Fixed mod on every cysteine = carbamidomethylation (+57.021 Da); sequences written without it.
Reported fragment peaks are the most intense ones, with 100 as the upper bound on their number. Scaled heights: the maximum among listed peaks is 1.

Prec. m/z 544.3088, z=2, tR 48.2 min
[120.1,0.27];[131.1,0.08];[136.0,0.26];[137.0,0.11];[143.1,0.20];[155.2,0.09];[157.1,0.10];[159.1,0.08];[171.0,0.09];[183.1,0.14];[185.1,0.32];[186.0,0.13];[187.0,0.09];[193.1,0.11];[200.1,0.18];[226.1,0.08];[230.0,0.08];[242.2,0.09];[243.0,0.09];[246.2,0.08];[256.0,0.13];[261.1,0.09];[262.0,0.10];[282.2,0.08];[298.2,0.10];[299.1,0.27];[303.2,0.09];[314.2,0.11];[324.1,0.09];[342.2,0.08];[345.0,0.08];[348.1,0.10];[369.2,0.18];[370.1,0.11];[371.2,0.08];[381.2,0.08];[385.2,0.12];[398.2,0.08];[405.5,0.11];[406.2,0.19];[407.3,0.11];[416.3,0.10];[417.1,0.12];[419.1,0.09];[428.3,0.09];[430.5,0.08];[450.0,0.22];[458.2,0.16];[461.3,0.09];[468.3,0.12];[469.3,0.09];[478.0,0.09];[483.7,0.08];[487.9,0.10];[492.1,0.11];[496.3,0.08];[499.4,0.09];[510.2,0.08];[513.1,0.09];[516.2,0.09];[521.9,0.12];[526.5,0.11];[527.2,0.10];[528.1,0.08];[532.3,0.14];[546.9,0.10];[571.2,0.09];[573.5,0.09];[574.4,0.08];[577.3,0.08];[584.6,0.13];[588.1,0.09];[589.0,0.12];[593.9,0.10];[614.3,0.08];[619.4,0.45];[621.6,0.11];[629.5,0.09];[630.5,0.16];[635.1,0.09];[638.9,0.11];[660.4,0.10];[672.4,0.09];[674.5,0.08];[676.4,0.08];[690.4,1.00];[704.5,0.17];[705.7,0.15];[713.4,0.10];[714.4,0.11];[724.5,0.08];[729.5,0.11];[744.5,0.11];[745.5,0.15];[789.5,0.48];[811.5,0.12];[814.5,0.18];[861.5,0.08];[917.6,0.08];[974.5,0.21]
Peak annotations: y6 (690.4), y7 (789.5), y5 (619.4), y1 (185.1), imm(F) (120.1), b3 (299.1), y9 (974.5), a2 (143.1), y4 (532.3), y2-H2O (314.2), y9²⁺ (487.9), b2 (171.0), y6-H2O (672.4), b4-NH3 (381.2), y8 (917.6), b4 (398.2), b3-NH3 (282.2)
Top candidate: LGQVASSLFR(+10), probability 99%
Modified residues: a heavy SILAC label on R10
Molecular formula: C42[13C]6H80N10[15N]4O14
Precursor error: -2.8 ppm
Bond coverage: 7 of 9
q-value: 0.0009
Protein match: RNA-binding protein 34 (RBM34, P42696)
Species: Homo sapiens
Neutral mass: 1086.603 Da

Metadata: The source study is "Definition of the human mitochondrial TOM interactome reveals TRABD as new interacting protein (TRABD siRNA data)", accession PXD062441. Source organism: Homo sapiens. Conditions of this sample: strain: HEK293 Flp-In T-REx; material: whole cell lysate; medium: SILAC DMEM high glucose with 10% dialyzed FBS; time: 72 h after siRNA transfection; silac mix: TRABD siRNA versus non-targeting siRNA. Peptides were generated by digestion with trypsin. Acquisition details: instrument Orbitrap Ascend, fragmentation HCD. Fragment masses are of low resolution, good to about 0.5 m/z.